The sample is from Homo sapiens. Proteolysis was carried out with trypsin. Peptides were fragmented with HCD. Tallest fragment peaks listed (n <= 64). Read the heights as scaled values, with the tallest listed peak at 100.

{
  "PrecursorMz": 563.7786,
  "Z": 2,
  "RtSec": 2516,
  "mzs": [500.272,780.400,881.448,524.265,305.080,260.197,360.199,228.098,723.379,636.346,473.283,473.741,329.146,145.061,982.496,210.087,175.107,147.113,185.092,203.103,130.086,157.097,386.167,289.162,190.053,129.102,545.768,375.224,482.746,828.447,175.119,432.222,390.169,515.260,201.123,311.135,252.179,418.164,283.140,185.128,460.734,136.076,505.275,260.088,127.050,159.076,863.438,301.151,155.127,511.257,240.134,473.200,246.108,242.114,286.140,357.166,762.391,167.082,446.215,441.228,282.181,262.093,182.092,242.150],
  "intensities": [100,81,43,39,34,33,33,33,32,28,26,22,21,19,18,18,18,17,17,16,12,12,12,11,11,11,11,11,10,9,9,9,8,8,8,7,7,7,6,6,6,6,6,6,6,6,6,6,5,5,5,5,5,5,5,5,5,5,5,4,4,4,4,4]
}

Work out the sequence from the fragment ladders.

The neutral mass of the precursor (m/z 563.7786, 2+) is 1125.543 Da.

y series (read from the C-terminus; start 19.018, water plus a proton):
y1 175.119: +156.101 = R
y2 289.162: +114.043 = N
y3 360.199: +71.037 = A
y4 473.283: +113.084 = L/I
y5 636.346: +163.063 = Y
y6 723.379: +87.033 = S
y7 780.400: +57.021 = G
y8 881.448: +101.048 = T
y9 982.496: +101.048 = T
Step from the final y ion to the whole peptide (MH+): 144.05 = a gap consistent with G + S

b-ion ladder, read starting at the N-terminus, from a single proton (1.007):
b ion 145.061: +144.054 = a gap consistent with G + S
b ion 246.108: +101.047 = T

Reading, N- to C-terminus: [gap 144.054]TTGSYLANR (unresolved stretches are given as masses). L = Leu or Ile.

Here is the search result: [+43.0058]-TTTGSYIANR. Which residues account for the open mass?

- [+43.0058]-T: calculated 144.053, observed 144.054
Its calculated mass is 1125.541 Da, and the precursor gives 1125.543.

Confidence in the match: 99%
Fragment annotation:
ion	m/z
y1+	175.12
y2+	289.16
y3+	360.20
y4+	473.28
y5+	636.35
y6+	723.38
y7+	780.40
y8+	881.45
y8++	441.23
y9+	982.50
b1+	145.06
b2+	246.11
y7-H2O+	762.39
y8-H2O+	863.44
y8-H2O++	432.22
y9-H2O++	482.75
b2-H2O+	228.10
b3-H2O+	329.15
b4-H2O+	386.17
b5-H2O+	473.20
int TG	159.08
int TT-CO	175.11
int TT-H2O	185.09
int IA	185.13
int TT	203.10
imm(Y)	136.08